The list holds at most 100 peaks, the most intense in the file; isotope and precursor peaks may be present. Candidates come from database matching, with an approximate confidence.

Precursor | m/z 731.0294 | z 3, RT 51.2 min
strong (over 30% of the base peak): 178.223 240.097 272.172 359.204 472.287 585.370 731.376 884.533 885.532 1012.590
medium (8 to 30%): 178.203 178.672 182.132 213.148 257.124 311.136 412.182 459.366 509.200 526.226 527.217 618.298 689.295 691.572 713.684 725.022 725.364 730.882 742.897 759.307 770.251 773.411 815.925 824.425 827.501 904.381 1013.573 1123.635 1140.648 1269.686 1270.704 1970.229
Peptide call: QQATDYSQEQQGK[GG]LLSPR
Assignment confidence: secure, 99%
Calculated mass: 2190.0665 Da
Explained intensity: 60%
Organism: Homo sapiens
Observed mass: 2190.066 Da
Residues the ladder does not order: A3-D5, S7-Q8, P17-R18
Identified fragments: 240.097 b2-17, 257.124 b2, 272.172 y2, 311.136 b3-17, 359.204 y3, 412.182 b4-17, 472.287 y4, 526.226 b5-18, 585.370 y5, 689.295 b6-18, 725.022 precursor-18^3, 742.897 y12^2, 824.425 y13^2, 827.501 y6, 884.533 y7, 885.532 y7 iso1, 904.381 b8-18, 1012.590 y8, 1140.648 y9, 1269.686 y10

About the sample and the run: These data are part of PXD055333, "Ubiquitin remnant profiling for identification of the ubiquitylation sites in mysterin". Organism(s): Homo sapiens. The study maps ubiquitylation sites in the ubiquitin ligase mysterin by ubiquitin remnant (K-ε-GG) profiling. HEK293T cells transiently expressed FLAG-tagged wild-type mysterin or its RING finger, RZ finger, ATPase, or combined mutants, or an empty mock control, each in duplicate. Conditions of this sample: strain: HEK293T; material: cells; genotype: mysterin RING finger and ATPase mutant (H4014N/K2426A/K2775A) overexpression; extract: K-ε-GG ubiquitin remnant peptide enrichment. Proteins were digested with trypsin. MS/MS on Orbitrap Fusion Lumos, fragmentation by HCD.